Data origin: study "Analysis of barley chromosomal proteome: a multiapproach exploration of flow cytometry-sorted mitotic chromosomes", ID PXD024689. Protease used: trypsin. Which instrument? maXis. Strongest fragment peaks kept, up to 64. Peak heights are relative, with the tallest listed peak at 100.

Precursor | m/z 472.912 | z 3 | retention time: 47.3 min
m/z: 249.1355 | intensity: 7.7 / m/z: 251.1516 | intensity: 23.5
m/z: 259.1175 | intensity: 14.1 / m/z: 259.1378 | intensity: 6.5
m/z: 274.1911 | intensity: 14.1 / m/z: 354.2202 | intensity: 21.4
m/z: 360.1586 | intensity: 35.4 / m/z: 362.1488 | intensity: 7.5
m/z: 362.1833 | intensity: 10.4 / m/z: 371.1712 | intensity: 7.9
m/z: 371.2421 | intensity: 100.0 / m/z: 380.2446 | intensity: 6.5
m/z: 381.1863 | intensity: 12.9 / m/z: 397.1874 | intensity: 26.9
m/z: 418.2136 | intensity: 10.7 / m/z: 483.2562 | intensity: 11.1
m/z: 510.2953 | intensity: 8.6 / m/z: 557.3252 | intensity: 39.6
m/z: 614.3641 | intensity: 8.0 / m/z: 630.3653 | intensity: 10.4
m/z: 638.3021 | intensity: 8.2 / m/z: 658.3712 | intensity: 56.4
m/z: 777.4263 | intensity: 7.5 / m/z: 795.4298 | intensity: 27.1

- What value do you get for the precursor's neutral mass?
  Using (m/z − 1.00728) × 3, the mass is 1415.714 Da.

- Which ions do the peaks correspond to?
  251.15 internal-LH
274.19 y2
360.16 b3-H2O
371.17 b6-H2O++
371.24 y3
557.33 y4
658.37 y5
777.43 y6-H2O
795.43 y6

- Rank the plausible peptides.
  {"EFTMLHTWPVR": "high, 99%"}

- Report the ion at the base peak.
  mz=371.2421; ion=y3; description=the last 3 residues (PVR), charge 1+

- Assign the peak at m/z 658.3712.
  m/z 658.3712 is y5: the last 5 residues (TWPVR), charge 1+.